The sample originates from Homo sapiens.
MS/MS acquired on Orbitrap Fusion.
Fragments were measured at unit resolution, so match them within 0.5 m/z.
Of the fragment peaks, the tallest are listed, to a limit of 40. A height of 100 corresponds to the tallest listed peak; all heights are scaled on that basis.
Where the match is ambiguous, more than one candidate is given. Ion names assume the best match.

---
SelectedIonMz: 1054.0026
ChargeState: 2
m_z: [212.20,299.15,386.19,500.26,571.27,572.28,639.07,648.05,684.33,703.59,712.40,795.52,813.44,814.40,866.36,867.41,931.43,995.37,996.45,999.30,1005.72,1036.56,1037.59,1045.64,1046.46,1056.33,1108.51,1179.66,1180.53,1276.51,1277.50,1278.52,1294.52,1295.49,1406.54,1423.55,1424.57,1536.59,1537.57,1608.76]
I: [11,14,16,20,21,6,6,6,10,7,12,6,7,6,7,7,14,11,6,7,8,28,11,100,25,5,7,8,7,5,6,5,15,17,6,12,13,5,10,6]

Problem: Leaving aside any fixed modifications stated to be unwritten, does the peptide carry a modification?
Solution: Yes. Modification(s): a heavy SILAC label on R6 and a heavy SILAC label on K19.

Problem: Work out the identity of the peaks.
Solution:
212.20  y(2)
299.15  y(3)
386.19  y(4)
500.26  y(5)
571.27  y(6)
572.28  y(6) iso1
684.33  y(7)
712.40  b(12)^2+
813.44  y(8)
866.36  b(7)
995.37  b(8)
996.45  b(8) iso1
1108.51  b(9)
1179.66  b(10)
1180.53  b(10) iso1
1276.51  b(11)-H2O
1277.50  b(11)-NH3
1278.52  b(11)-NH3 iso1
1294.52  b(11)
1406.54  b(12)-NH3
1423.55  b(12)
1424.57  b(12) iso1
1536.59  b(13)

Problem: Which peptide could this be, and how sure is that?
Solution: QAQQER(+10)DELADEIANSSGK(+8) 0.99